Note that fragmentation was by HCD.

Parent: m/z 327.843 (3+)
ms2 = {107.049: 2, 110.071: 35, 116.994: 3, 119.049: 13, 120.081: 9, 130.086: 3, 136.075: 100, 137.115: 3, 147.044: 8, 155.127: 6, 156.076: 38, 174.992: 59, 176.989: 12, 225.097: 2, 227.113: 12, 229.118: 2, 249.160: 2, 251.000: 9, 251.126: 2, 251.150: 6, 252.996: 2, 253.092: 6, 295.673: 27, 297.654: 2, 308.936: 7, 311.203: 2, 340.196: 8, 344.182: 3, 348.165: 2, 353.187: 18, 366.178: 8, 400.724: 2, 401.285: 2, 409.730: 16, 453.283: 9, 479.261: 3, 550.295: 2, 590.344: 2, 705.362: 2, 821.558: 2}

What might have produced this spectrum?
YLDHLLAH (99%)

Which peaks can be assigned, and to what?
136.075 is immonium Y, 156.076 is y1, 110.071 is immonium H, 295.673 is y5++, 353.187 is y6++, 409.730 is y7++, 227.113 is y2, 453.283 is y4, 340.196 is y3, 366.178 is internal-LDH, 253.092 is internal-DH, 251.150 is internal-HL, 344.182 is y6-H2O++, 479.261 is internal-LDHL, 249.160 is a2, 400.724 is y7-H2O++, 229.118 is internal-LD, 590.344 is y5, 225.097 is internal-DH-CO, 705.362 is y6

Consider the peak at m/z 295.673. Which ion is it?
The peak at m/z 295.673 is y5++: the last 5 residues (HLLAH), charge 2+.

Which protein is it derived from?
Phosphorylase b kinase regulatory subunit alpha, skeletal muscle isoform (PHKA1, P46020), residues 663 to 670.